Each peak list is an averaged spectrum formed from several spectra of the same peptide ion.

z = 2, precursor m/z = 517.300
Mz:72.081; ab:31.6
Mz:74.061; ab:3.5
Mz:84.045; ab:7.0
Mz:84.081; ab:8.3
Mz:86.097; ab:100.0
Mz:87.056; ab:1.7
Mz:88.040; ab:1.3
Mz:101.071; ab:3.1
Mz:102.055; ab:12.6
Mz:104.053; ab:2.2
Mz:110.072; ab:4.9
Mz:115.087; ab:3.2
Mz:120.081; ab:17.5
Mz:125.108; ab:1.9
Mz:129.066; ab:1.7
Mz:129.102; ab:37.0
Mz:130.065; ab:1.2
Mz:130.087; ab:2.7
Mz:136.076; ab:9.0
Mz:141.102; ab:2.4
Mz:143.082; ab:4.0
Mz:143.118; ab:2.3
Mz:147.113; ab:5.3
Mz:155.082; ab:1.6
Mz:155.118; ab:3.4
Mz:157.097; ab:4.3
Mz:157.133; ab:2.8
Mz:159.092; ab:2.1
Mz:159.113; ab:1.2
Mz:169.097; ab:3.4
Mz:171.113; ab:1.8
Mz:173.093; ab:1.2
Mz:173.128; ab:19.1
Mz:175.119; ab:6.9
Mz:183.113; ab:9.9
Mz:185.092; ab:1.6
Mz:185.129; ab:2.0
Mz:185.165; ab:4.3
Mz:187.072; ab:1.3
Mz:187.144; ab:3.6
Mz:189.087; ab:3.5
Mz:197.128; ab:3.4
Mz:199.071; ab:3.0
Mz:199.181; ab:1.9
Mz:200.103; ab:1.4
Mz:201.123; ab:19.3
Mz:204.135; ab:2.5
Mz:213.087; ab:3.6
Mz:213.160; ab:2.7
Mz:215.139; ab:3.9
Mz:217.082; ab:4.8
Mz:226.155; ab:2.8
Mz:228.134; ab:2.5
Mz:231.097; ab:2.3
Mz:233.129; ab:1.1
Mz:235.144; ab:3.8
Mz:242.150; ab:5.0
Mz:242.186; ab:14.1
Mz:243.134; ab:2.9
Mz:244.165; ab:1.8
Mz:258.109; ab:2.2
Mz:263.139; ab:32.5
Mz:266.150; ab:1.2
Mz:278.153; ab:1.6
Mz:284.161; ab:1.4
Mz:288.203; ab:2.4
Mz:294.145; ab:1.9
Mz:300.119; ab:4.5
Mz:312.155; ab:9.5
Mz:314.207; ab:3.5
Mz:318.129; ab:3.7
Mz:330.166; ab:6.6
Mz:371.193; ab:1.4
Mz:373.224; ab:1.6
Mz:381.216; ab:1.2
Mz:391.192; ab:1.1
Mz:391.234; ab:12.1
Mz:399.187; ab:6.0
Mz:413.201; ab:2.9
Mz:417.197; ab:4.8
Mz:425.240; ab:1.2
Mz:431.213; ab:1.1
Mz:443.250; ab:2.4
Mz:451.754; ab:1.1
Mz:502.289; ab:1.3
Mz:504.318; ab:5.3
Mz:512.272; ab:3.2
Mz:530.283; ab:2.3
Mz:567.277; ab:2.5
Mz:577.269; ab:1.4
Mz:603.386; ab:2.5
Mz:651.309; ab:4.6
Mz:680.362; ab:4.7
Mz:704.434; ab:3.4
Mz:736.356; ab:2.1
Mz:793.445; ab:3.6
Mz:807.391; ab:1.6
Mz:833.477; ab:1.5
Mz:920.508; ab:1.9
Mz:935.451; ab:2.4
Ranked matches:
  LSETVIKPF - 99%
PTMs: none
Theoretical neutral mass: 1032.5855 Da
Bonds covered: 7 of 8
Residues whose order the peaks leave open: P8-F9
Ions assigned: 263.139 is y2, 391.234 is y3, 504.318 is y4, 603.386 is y5, 704.434 is y6, 833.477 is y7, 920.508 is y8, 201.123 is b2, 330.166 is b3, 431.213 is b4, 530.283 is b5, 373.224 is y3-H2O, 451.754 is y8-H2O++, 183.113 is b2-H2O, 312.155 is b3-H2O, 413.201 is b4-H2O, 512.272 is b5-H2O, 173.128 is a2, 502.289 is a5, 185.165 is VI-CO internal, 189.087 is SE-CO internal, 199.071 is SE-H2O internal, 213.087 is ET-H2O internal, 213.160 is VI internal, 217.082 is SE internal, 226.155 is KP internal, 231.097 is ET internal, 242.186 is IK internal, 300.119 is SET-H2O internal, 314.207 is TVI internal, 318.129 is SET internal, 417.197 is SETV internal, 443.250 is ETVI internal, 72.081 is imm. V, 74.061 is imm. T, 84.045 is imm. E-H2O, 84.081 is imm. K-NH3, 86.097 is imm. L/I, 102.055 is imm. E, 120.081 is imm. F

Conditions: The sample is from Escherichia coli. Fragmentation technique: HCD.